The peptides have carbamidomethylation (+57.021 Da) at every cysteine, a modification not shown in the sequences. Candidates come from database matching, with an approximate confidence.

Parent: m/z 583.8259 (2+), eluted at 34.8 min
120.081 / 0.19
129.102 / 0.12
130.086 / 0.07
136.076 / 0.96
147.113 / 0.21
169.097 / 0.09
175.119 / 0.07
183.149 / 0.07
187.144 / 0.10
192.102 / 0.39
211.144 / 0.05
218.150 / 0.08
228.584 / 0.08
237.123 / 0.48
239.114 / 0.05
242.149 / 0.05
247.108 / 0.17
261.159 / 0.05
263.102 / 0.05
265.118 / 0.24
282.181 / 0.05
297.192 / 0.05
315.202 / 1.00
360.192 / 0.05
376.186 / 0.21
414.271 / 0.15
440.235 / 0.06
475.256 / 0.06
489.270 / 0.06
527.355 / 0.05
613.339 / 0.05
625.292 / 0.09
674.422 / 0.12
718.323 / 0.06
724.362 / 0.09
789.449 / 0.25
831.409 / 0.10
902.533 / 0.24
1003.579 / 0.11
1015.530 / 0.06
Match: YTLDFLVPAK
Estimated probability: 99%
Also possible: none
PTMs: none | Elemental formula: C57H87N11O15 | Monoisotopic mass: 1165.6383 Da | Mass error: -0.9 ppm | Share of listed intensity explained: 78% | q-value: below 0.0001 | Source protein: Rho guanine nucleotide exchange factor 40 (ARHGEF40, Q8TER5) | Location: 47-56 | Taxon: Homo sapiens
Ions assigned:
imm. F 120.081
y1-H2O 129.102
y1-NH3 130.086
imm. Y 136.076
y1 147.113
int. PA 169.097
y2 218.150
a2 237.123
b2-H2O 247.108
int. FL 261.159
int. DF 263.102
b2 265.118
y3-H2O 297.192
y3 315.202
b3-H2O 360.192
int. LDF 376.186
y4 414.271
int. DFLV 475.256
int. LDFL 489.270
y5 527.355
y6 674.422
y7 789.449
y8 902.533
y9 1003.579

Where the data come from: The sample is from Homo sapiens. Experimental condition: material: stress granule immunoprecipitate; genotype: FUS P525L; treatment: anti-GFP pull-down (GFP-G3BP1); stress: sodium arsenite 0.5 mM. Digested with trypsin. The fragmentation method was HCD, and the measurements were made on Orbitrap Exploris 480.